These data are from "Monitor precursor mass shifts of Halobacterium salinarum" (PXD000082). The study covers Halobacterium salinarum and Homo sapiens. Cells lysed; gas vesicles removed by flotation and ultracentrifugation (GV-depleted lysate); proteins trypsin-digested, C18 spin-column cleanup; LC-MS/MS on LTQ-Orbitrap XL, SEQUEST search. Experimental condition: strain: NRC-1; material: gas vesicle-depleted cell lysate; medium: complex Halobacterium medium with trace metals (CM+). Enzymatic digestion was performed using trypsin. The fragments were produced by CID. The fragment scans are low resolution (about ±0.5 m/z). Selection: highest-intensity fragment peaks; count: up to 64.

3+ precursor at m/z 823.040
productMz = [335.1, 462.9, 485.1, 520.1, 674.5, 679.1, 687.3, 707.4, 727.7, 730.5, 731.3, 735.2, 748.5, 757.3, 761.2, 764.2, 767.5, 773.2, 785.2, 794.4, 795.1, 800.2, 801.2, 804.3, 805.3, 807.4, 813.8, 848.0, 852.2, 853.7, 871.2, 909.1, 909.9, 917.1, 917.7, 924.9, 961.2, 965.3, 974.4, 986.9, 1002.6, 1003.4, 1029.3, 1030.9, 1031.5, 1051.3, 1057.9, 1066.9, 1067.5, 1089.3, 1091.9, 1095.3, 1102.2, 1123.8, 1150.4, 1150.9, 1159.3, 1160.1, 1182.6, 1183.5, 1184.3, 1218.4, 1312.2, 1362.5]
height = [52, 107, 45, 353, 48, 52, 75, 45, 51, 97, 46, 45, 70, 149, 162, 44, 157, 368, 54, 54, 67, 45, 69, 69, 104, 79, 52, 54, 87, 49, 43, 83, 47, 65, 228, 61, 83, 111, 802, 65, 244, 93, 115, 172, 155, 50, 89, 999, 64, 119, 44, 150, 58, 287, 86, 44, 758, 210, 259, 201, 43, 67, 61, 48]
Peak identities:
  335.1 y4
  462.9 y6
  485.1 b4
  520.1 y7
  730.5 b12++
  761.2 b6
  764.2 y9
  852.2 b14++
  917.7 b15++
  961.2 b8
  965.3 b16-H2O++
  974.4 b16++
  1002.6 b17++
  1031.5 b18++
  1057.9 b19-H2O++
  1066.9 b19++
  1089.3 b9
  1095.3 b20++
  1123.8 b21++
  1150.4 b22-H2O++
  1159.3 b22++
  1218.4 b10
Best hit: VQEQFESLQEELQDMLGGAGGAM (prob. 0.90)
Calculated mass: 2466.1043 Da | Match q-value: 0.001 | Source protein: Prefoldin subunit beta (pfdB, Q9HSH0) | Position in protein: 97-119 | Cleavage: one end was not made by the enzyme | Residues the ladder does not order: V1-Q4, F5-E6, S7-L8, E11-L12, Q13-D14